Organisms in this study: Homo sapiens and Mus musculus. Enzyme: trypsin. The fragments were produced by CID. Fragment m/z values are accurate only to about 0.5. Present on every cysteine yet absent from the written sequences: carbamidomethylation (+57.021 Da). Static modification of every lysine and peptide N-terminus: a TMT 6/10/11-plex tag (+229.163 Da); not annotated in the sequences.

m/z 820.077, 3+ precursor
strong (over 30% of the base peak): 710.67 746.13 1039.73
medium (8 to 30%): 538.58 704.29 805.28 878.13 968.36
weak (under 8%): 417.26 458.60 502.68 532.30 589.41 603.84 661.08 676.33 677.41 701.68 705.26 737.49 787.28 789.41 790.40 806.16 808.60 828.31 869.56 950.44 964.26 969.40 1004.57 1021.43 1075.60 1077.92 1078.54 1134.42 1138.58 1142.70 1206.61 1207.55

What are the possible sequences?
PSYVLSGAAMNVAYTDGDLER [very strong]

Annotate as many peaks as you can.
y3 at 417.26, y4 at 532.30, b9²⁺ at 538.58, y5 at 589.41, b10²⁺ at 603.84, b4 at 676.33, y6 at 704.29, y6 iso1 at 705.26, b12²⁺ at 710.67, b13²⁺ at 746.13, y7-H2O at 787.28, b5 at 789.41, b5 iso1 at 790.40, y7 at 805.28, y7 iso1 at 806.16, b15²⁺ at 878.13, y8-H2O at 950.44, y8 at 968.36, y8 iso1 at 969.40, b8 at 1004.57, b9 at 1075.60, y10 at 1138.58, b20²⁺ at 1142.70, b10 at 1206.61, b10 iso1 at 1207.55

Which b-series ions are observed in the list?
b4, b5, b8, b9, b10, b12, b13, b15 and b20.